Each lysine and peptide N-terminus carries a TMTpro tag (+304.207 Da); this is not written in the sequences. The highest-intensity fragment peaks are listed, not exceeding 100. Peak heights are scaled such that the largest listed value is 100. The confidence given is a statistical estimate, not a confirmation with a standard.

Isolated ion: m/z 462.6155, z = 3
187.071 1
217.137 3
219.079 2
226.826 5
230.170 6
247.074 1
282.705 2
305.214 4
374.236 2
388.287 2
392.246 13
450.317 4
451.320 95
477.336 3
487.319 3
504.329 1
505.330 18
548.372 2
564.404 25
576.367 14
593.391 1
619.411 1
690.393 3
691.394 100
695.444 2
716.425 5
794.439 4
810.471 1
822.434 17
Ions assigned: 691.394: b4; 451.320: y1; 564.404: y2; 505.330: b2; 822.434: b5; 576.367: b3; 392.246: b1; 305.214: intact tag; 794.439: a5; 477.336: a2; 487.319: b2-18; 219.079: int. DM-28; 695.444: y3; 548.372: a3; 282.705: y2^2+; 187.071: int. AD; 810.471: y4; 247.074: int. DM
Top hit: SLADMIK
Confidence in the match: very strong
Alternatives: n/a
Formula: C49[13C]14H110N10[15N]4O17S | Precursor error: +0.1 ppm | Intensity explained: 90% | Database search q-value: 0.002 | Observed mass: 1384.825 Da | Residues whose order the peaks leave open: none

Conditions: The protease here was trypsin. MS used: Orbitrap Fusion Lumos.